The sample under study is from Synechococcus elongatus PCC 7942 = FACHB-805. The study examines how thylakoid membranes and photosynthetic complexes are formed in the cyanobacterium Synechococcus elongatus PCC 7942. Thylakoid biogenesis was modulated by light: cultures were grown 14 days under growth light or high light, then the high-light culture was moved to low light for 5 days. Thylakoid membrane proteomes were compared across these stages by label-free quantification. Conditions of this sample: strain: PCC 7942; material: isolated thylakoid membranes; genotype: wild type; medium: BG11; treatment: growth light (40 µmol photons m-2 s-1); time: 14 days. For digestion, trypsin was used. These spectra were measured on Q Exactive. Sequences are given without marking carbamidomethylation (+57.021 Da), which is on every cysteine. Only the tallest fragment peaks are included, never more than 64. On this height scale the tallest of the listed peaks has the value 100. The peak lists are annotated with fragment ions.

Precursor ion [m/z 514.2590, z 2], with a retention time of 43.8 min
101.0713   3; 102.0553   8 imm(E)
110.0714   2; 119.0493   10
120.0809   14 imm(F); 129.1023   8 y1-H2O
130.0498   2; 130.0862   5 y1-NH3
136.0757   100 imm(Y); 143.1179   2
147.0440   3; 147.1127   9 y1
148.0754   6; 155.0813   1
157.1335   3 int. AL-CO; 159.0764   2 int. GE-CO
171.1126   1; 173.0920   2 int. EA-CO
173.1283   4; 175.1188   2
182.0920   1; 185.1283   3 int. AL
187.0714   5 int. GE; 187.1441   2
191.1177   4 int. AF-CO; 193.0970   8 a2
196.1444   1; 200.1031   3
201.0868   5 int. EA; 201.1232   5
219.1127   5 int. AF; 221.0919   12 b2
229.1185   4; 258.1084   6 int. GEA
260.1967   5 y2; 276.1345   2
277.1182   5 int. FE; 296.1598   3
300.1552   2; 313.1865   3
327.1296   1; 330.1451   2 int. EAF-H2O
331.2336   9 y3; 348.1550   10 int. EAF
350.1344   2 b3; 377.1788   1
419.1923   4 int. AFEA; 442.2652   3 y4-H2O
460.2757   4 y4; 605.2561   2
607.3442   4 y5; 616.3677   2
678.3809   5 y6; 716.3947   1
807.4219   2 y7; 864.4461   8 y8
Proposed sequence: YGEAFEALK
Confidence: 99%
Lower-ranked matches: nothing close
Modified residues: none
Molecular formula: C48H70N10O15
Calculated monoisotopic mass: 1026.5022 Da
Intensity explained: 79%
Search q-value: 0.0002
Protein: Membrane protein-like (Synpcc7942_1979, Q9ALA6)
Species: Synechococcus elongatus
Observed mass: 1026.503 Da